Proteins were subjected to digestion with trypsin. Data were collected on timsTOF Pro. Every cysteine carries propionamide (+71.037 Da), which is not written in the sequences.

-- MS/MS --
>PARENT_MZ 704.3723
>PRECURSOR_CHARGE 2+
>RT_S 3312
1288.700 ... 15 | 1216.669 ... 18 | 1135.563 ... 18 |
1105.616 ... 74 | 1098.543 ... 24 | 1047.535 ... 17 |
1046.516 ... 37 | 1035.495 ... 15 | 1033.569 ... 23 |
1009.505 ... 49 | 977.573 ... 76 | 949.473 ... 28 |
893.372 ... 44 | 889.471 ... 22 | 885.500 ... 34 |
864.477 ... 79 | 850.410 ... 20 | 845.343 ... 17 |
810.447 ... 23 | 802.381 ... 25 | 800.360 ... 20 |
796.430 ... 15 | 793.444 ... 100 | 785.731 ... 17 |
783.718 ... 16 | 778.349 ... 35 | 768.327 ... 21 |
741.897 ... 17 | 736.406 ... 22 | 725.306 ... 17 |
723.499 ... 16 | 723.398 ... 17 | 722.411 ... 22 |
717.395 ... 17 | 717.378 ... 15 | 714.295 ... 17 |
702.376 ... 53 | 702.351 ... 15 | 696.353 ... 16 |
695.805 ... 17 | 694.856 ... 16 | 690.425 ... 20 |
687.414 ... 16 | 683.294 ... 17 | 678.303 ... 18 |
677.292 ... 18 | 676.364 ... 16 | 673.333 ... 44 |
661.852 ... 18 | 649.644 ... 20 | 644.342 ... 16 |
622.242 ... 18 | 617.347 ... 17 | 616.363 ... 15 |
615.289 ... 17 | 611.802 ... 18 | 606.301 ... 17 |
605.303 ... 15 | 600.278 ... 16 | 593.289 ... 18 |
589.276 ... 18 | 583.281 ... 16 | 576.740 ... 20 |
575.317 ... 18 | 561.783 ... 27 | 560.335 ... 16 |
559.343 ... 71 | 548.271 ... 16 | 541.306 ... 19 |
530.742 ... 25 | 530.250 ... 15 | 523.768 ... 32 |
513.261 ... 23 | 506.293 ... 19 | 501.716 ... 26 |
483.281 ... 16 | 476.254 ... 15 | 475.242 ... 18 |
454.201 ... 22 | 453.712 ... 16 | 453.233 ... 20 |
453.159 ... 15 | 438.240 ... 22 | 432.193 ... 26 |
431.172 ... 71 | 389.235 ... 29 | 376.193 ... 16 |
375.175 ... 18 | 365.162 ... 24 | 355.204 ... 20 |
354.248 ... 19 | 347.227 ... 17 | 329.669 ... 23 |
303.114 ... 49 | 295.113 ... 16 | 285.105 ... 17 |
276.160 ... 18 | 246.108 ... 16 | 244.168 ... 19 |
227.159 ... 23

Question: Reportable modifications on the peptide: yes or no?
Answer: No.

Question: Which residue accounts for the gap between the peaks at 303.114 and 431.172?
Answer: The residue matching the gap of 128.058 is glutamine (Q), residue mass 128.059.

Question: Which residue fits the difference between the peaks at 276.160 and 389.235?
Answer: Spacing 113.075 -> leucine or isoleucine (L/I), residue mass 113.084.

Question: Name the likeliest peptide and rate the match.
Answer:
  CQQLAAYGILEK [firm, 99%]

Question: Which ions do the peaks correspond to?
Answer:
276.160 → y2
285.105 → b2-18
303.114 → b2
389.235 → y3
431.172 → b3
559.343 → y5
615.289 → b5
617.347 → y11(2+)
722.411 → y6
793.444 → y7
864.477 → y8
977.573 → y9
1105.616 → y10
1216.669 → y11-17

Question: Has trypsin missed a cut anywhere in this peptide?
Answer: It has none.

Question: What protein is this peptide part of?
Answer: COP9 signalosome complex subunit 4 (COPS4, Q9BT78), residues 255 to 266.

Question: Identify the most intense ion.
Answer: That's y7 at m/z 793.444, in other words the last 7 residues (AYGILEK), charge 1+.

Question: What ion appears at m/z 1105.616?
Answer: m/z 1105.616: y10, the last 10 residues (QLAAYGILEK), charge 1+.